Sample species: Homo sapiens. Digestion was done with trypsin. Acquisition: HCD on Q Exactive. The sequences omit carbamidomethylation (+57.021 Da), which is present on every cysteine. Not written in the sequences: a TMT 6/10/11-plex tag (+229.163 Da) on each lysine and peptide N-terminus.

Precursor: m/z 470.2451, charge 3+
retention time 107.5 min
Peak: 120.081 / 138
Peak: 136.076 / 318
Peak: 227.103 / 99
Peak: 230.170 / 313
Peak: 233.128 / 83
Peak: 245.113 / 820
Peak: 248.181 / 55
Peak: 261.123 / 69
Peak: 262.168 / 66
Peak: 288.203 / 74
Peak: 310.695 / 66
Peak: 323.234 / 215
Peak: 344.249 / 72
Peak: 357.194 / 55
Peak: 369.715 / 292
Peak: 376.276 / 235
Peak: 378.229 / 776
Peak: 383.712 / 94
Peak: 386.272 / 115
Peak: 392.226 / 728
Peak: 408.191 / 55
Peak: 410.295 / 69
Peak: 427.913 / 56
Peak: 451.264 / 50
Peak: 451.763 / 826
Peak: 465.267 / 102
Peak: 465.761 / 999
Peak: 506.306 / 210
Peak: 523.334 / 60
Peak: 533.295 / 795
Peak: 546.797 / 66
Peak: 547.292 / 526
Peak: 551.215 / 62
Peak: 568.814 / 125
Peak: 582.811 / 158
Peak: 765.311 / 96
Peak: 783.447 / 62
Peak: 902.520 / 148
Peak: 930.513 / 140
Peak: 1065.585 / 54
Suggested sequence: RHPYFYAPE
Assignment confidence: near certain
Alternatives: -
Chemical formula: C65[13C]4H94N15[15N]O16
Calculated mass: 1407.7138 Da
Precursor mass error: -0.3 ppm
Intensity explained: 56%
Bond coverage: 7 of 8
Precursor neutral mass: 1407.713 Da
Order not shown by the fragments: P8-E9
What each peak is:
120.081 imm(F)
136.076 imm(Y)
227.103 y2-H2O
230.170 cleaved tag
233.128 internal-PY-CO
245.113 y2
261.123 internal-PY
262.168 b2++
310.695 b3++
383.712 b4-NH3++
386.272 b1
392.226 b4++
408.191 internal-PYF
465.761 b5++
506.306 b2-NH3
523.334 b2
547.292 b6++
582.811 b7++
783.447 b4
902.520 a5
930.513 b5